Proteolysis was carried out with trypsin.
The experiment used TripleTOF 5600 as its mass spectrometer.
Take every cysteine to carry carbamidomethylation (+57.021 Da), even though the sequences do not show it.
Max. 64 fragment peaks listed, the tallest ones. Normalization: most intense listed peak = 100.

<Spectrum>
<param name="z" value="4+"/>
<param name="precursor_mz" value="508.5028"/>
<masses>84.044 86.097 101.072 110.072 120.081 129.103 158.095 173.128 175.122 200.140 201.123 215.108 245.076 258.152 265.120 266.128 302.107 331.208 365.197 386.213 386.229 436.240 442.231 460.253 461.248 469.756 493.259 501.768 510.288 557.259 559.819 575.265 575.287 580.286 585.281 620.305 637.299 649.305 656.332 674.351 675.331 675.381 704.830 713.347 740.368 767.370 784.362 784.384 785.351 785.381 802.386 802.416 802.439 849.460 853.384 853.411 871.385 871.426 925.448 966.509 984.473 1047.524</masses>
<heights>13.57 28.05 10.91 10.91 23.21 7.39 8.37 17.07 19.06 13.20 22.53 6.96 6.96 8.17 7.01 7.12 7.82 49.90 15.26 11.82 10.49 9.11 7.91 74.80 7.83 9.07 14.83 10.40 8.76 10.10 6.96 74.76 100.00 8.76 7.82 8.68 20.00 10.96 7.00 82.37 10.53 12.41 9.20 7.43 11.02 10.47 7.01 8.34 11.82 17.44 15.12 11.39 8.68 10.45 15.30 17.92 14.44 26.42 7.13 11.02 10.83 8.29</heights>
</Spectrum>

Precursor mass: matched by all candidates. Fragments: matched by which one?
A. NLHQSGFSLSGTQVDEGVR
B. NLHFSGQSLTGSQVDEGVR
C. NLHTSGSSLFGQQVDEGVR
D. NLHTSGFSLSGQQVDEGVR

Option A, NLHQSGFSLSGTQVDEGVR. The b and y ions that match come to 12 for A, 9 for B, 7 for C and 6 for D.

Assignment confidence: 99%
Ion assignments: 84.04 immonium E-H2O, 86.10 immonium L/I, 101.07 immonium Q, 110.07 immonium H, 120.08 immonium F, 158.10 y1-NH3, 173.13 internal SL-CO, 175.12 y1, 200.14 a2, 201.12 internal SL, 266.13 internal HQ, 331.21 y3, 365.20 b3, 460.25 y4, 493.26 b4, 557.26 y5-H2O, 575.29 y5, 580.29 b5, 637.30 b6, 656.33 y6-H2O, 674.35 y6, 784.38 b7, 785.38 y7-NH3, 802.42 y7, 853.38 b8-H2O, 871.43 b8, 984.47 b9, 1047.52 y10